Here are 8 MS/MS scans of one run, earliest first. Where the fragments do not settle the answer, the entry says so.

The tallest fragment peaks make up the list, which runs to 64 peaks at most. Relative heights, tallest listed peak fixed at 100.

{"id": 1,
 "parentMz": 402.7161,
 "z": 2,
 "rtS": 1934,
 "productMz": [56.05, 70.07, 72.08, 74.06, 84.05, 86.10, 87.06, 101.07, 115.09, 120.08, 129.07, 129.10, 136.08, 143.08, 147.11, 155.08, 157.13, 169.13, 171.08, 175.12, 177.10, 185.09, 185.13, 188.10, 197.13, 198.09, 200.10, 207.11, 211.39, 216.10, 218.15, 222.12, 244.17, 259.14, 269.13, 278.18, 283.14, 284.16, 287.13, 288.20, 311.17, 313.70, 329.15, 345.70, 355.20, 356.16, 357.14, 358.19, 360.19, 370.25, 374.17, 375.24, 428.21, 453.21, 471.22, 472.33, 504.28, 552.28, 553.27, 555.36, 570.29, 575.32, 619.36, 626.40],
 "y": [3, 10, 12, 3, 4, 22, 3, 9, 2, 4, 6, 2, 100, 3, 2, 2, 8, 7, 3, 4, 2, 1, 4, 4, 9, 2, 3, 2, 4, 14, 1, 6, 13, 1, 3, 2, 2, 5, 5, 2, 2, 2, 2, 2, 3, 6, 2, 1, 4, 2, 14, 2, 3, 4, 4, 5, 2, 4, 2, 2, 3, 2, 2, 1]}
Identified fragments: no assignments
Peptide matches: no peptide assigned

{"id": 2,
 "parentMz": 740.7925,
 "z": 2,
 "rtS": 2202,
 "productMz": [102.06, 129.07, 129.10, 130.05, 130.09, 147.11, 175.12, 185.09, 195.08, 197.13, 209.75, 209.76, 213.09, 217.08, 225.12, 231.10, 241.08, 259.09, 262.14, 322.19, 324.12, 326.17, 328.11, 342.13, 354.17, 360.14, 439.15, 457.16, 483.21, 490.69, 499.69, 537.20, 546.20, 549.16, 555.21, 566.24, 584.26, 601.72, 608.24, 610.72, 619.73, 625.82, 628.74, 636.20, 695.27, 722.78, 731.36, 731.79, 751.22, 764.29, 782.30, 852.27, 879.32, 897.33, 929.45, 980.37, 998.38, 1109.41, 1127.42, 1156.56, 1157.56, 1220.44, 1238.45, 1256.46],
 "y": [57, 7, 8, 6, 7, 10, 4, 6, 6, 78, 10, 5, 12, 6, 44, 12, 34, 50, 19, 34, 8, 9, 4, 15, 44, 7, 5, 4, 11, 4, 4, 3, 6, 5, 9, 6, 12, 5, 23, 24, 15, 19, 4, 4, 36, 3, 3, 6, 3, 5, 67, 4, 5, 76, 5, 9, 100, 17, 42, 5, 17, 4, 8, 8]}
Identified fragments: no assignments
Peptide matches: no peptide assigned

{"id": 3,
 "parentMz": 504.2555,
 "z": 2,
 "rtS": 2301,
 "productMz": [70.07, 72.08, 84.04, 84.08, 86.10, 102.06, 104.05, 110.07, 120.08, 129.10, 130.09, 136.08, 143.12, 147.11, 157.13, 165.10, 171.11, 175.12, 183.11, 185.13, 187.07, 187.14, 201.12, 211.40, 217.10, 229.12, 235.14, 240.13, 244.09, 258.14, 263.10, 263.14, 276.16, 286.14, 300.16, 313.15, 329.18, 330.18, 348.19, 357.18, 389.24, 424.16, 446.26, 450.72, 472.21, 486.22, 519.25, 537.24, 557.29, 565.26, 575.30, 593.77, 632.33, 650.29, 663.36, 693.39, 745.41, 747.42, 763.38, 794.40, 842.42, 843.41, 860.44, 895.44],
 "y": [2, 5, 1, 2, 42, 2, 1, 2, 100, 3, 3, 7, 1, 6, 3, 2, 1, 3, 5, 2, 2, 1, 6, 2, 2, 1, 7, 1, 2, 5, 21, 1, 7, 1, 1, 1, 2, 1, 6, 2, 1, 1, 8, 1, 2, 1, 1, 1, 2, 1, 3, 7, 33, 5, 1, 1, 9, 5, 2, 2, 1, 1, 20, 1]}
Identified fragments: no assignments
Peptide matches: not identified

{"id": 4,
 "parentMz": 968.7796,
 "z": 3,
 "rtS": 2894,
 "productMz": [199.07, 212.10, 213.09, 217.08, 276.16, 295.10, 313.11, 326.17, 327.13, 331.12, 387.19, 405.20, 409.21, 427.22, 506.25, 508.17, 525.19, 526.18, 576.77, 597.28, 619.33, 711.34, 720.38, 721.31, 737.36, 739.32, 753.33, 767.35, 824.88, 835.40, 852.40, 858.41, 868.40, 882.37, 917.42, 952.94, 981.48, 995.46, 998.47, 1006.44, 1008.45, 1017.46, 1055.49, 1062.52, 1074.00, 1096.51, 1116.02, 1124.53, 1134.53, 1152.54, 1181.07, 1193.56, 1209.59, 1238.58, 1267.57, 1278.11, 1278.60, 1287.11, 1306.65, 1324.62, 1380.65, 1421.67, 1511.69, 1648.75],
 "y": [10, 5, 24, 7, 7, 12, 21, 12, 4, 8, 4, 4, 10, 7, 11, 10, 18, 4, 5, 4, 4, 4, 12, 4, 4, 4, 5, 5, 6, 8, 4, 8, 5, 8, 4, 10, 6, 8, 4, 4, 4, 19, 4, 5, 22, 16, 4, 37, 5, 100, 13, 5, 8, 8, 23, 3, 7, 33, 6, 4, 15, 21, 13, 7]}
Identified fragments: no assignments
Peptide matches: no peptide assigned

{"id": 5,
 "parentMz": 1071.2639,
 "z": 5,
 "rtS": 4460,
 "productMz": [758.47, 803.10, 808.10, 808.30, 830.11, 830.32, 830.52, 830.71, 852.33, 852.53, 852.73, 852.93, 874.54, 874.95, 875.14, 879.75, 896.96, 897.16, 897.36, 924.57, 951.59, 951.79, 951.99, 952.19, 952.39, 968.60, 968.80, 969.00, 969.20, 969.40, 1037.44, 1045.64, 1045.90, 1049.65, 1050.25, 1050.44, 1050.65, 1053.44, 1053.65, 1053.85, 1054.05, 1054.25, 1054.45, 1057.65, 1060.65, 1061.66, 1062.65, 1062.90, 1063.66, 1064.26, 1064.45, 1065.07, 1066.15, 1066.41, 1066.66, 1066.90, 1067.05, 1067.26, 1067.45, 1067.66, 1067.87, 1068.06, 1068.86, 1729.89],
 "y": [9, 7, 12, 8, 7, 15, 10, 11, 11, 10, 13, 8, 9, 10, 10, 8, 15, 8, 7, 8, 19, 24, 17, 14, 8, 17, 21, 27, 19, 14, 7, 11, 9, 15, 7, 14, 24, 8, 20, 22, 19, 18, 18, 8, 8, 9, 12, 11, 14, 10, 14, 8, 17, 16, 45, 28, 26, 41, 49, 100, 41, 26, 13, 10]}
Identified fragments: no assignments
Peptide matches: unassigned

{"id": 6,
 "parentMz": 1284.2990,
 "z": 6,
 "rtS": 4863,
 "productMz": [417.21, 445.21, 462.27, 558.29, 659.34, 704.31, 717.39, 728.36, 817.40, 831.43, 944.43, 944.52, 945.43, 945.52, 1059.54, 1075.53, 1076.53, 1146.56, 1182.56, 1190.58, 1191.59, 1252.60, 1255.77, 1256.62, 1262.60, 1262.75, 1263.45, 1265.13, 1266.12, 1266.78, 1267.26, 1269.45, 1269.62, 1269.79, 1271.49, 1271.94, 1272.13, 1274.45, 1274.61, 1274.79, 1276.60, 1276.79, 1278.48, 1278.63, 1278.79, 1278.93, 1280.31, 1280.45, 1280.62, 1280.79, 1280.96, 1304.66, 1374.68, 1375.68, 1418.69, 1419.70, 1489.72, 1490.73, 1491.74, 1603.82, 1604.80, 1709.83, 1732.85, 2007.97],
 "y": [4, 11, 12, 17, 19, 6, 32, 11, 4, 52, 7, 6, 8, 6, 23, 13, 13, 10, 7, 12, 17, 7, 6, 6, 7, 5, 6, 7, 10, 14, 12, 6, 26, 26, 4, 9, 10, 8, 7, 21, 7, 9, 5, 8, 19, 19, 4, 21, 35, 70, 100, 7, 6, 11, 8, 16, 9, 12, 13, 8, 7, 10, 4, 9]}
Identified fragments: no assignments
Peptide matches: none found

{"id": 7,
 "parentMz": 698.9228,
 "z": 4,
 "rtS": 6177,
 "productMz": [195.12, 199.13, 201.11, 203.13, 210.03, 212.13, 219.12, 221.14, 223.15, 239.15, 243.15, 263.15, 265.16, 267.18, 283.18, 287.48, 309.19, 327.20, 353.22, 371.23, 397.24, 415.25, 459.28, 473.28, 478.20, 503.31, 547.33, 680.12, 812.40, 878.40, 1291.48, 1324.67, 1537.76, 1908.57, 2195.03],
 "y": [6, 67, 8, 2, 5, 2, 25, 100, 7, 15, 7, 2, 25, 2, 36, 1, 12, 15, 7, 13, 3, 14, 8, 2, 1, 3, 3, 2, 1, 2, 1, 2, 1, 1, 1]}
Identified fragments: no assignments
Peptide matches: no reliable match

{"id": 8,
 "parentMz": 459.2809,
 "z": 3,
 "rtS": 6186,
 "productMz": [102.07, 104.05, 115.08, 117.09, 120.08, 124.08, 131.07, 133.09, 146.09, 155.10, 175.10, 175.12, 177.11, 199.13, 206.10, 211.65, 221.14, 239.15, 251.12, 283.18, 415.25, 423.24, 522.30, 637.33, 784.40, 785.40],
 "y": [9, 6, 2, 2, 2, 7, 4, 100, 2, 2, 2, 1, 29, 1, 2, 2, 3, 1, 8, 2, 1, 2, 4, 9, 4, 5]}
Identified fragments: no assignments
Peptide matches: none found

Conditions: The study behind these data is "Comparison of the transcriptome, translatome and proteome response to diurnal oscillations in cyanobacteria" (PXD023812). In terms of species, the sample is from Synechocystis sp. PCC 6803 substr. GT-I. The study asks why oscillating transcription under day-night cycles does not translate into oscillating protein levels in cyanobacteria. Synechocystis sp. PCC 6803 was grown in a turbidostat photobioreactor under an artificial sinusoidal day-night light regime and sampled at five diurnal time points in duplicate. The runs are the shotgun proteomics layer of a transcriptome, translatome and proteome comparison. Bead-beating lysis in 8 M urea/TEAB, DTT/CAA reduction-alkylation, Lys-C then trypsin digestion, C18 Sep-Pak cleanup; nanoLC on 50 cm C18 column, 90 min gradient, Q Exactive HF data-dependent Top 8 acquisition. The sample: strain: PCC 6803 substrain GT-I; material: cells; medium: BG-11; setting: turbidostat photobioreactor, artificial day-night light regime, 7% CO2. The enzyme used for digestion was trypsin. Spectra were recorded on Q Exactive HF using HCD fragmentation.